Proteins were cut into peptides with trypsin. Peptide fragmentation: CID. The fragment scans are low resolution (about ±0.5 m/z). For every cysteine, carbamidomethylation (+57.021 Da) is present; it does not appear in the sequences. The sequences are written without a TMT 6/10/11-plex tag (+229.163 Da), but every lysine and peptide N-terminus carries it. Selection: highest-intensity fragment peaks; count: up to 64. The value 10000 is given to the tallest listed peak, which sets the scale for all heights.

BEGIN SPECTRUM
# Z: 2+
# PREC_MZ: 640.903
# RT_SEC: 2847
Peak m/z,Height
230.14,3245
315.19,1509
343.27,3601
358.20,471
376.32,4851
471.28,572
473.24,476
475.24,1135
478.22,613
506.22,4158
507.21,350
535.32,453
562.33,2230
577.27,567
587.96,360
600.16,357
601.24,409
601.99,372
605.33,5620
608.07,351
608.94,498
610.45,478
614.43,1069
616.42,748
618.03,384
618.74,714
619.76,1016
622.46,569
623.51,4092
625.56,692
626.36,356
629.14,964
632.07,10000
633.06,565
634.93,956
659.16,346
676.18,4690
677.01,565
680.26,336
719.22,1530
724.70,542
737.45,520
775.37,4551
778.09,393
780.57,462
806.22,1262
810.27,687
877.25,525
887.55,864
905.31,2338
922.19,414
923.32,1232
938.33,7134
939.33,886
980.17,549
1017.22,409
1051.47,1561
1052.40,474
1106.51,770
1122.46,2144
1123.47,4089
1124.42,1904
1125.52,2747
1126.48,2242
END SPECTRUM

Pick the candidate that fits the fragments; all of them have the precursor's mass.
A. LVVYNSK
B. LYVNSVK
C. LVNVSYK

B
Per candidate, the matched b and y ions number 5 for A, 12 for B and 5 for C.

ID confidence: almost certain
Fragment annotation:
m/z 632.07: p-H2O++
m/z 938.33: y6
m/z 605.33: b3
m/z 376.32: y1
m/z 676.18: y4
m/z 775.37: y5
m/z 506.22: b2
m/z 343.27: b1
m/z 905.31: b6
m/z 562.33: y3
m/z 719.22: b4
m/z 315.19: a1
m/z 806.22: b5
m/z 475.24: y2
m/z 939.33: y6 13C
m/z 887.55: b6-H2O
m/z 478.22: a2
m/z 577.27: a3
m/z 677.01: y4 13C
m/z 358.20: y1-H2O
m/z 507.21: b2 13C